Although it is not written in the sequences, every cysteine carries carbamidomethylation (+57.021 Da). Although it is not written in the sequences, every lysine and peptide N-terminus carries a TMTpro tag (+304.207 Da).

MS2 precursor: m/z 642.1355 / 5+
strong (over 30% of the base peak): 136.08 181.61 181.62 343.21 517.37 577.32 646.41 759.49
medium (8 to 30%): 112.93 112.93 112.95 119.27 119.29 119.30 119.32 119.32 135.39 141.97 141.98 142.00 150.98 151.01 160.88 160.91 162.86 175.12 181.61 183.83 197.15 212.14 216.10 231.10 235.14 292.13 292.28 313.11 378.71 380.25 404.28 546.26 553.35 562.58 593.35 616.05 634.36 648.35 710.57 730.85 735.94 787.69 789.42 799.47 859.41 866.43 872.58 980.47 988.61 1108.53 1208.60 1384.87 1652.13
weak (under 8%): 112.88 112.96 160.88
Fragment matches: 175.12 is y1+ +R; 343.21 is y3+ +PA; 577.32 is y5+ +PH; 648.35 is y6+ +A; 866.43 is y8+ +SM; 980.47 is y9+ +N; 1108.53 is y10+ +Q; 404.28 is b1+ +V; 517.37 is b2+ +I; 646.41 is b3+ +E; 759.49 is b4+ +I; 872.58 is b5+ +L; 546.26 is y10-NH3++; 216.10 is int. SQ; 231.10 is int. TE; 292.13 is int. YQ; 136.08 is imm Y
Match: VIEILDSQTEIYQYVQNSMAPHPAR (confidence 99%)
Precursor mass error: +0.3 ppm
Intensity explained: 49%

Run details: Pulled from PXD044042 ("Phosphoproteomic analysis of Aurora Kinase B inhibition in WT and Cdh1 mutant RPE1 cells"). The analysed material came from Homo sapiens. Enzymatic digestion was performed using trypsin. The mass spectrometer used was Orbitrap Eclipse, with HCD as the fragmentation method.